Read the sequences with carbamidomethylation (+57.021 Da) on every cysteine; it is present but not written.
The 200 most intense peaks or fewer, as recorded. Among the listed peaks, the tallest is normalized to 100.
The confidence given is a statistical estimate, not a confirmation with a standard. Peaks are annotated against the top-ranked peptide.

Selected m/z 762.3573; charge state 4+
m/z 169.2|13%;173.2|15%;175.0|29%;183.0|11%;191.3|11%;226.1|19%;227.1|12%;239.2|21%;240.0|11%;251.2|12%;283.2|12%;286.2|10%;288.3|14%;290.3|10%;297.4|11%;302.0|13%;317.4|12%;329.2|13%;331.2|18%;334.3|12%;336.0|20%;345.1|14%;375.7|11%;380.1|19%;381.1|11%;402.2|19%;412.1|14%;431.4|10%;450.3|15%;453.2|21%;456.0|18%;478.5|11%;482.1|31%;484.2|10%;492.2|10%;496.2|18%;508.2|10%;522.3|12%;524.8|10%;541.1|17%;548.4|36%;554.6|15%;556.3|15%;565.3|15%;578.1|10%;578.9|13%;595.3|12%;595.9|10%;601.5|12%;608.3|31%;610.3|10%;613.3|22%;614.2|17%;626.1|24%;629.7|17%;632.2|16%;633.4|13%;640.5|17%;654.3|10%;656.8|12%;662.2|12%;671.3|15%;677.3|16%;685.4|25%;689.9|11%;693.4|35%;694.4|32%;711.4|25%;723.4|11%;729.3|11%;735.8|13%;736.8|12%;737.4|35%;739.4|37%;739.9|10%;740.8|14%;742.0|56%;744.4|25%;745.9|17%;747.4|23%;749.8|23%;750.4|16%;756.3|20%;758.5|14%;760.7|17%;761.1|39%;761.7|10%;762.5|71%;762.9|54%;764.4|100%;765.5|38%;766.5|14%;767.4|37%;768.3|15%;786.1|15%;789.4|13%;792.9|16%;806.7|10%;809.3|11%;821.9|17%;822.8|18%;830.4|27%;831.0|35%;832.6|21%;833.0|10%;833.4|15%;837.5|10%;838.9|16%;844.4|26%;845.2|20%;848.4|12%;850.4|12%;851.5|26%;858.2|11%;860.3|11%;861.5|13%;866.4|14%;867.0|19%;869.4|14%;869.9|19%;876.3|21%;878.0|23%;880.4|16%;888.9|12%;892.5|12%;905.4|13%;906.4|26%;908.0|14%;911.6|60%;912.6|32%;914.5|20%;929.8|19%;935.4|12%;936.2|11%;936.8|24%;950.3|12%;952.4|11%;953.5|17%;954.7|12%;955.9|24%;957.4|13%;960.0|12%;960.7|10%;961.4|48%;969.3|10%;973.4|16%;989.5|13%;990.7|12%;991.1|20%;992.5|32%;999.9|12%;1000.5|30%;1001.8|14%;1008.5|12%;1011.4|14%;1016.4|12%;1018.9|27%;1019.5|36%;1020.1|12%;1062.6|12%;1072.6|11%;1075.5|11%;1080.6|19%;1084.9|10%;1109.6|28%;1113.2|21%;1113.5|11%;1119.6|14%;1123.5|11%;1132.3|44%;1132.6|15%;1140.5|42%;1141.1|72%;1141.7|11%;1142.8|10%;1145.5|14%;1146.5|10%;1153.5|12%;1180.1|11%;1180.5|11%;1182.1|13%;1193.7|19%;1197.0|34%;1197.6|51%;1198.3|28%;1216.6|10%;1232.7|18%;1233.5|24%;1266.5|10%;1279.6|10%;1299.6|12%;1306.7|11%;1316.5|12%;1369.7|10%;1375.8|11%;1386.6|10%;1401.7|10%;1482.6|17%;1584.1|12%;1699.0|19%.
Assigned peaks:
y1 +R: 175.0
y3 +FQ: 450.3
y5 +NE: 693.4
y6 +A: 764.4
y7 +F: 911.6
y15²⁺: 961.4
y16²⁺ +D: 1019.5
y18³⁺ +GE: 742.0
y19²⁺ +G: 1140.5
y20²⁺ +L: 1197.0
y22²⁺ +TH: 1316.5
b2 +AT: 173.2
b7: 654.3
b8 +L: 767.4
b19²⁺: 1000.5
b11-H2O or y26³⁺: 992.5
y6+i: 765.5
b8+i: 768.3
y7+i: 912.6
Best match: ATAGDTHLGGEDFDERLVNHFANEFQR
Match confidence: very strong, 99%
PTMs: none
Chemical formula: C131H192N40O45
Explained intensity: 18%
Cleavages seen: 13 of 26
Precursor neutral mass: 3045.400 Da
Stretches of unproven order: A1-T2, A3-D5, T6-H7, G10-E11, F13-N19, N23-E24, F25-Q26

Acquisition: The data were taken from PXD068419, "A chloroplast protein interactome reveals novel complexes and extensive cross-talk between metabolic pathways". The sample was taken from Chlamydomonas reinhardtii. Affinity purification-mass spectrometry of Venus-3xFLAG-tagged chloroplast proteins in Chlamydomonas reinhardtii was used to map chloroplast protein-protein interactions. Each tagged bait line was purified twice from independently grown cultures, and co-purifying proteins were identified by LC-MS/MS. Sample details: material: cells; genotype: expressing Venus-3xFLAG-tagged chloroplast protein; treatment: anti-FLAG affinity purification; medium: TP medium, air bubbling, 150 umol photons m-2 s-1 light; extract: FLAG pull-down eluate, in-gel tryptic digest. The peptides come from proteins digested with trypsin. For these measurements the instrument was Orbitrap Fusion Lumos. The fragment scans are low resolution (about ±0.5 m/z).